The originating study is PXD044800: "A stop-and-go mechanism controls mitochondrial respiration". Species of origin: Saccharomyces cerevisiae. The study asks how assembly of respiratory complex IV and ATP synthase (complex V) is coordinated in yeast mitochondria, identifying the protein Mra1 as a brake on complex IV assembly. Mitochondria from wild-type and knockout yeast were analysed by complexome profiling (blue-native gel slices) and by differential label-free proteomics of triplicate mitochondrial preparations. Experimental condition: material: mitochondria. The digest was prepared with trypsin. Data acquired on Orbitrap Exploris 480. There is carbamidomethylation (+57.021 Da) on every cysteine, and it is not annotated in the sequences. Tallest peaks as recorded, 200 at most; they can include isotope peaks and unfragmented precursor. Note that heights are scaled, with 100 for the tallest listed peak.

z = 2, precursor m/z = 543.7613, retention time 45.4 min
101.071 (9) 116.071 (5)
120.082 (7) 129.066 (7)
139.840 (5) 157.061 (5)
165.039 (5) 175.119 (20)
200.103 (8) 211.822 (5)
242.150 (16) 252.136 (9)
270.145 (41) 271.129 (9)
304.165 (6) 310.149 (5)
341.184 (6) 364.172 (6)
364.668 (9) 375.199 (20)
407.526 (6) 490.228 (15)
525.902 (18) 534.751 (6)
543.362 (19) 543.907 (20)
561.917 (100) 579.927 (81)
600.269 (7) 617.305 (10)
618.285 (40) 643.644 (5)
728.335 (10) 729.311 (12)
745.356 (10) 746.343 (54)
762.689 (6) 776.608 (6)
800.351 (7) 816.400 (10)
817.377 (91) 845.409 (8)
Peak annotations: 817.377 (y7), 746.343 (y6), 270.145 (b2), 618.285 (y5), 375.199 (y3), 175.119 (y1), 242.150 (a2), 490.228 (y4), 729.311 (y6-NH3), 728.335 (y6-H2O), 364.668 (y6-H2O(2+)), 252.136 (b2-H2O), 101.071 (Q immonium), 200.103 (int AQ), 800.351 (y7-NH3), 600.269 (y5-H2O), 129.066 (a1), 534.751 (precursor-H2O(2+)), 341.184 (b3), 304.165 (y2), 157.061 (b1)
Candidate sequences: {"[Formyl]-QIAQQDAER": "high"}
Modifications: formylation on the N-terminus | Chemical formula: C43H71N15O18 | Monoisotopic mass: 1085.5102 Da | Precursor mass error: -1.9 ppm | Matched intensity: 54% | Bond coverage: 8 of 8 | Protein's organism: Saccharomyces cerevisiae | Measured neutral mass: 1085.508 Da | Order not shown by the fragments: none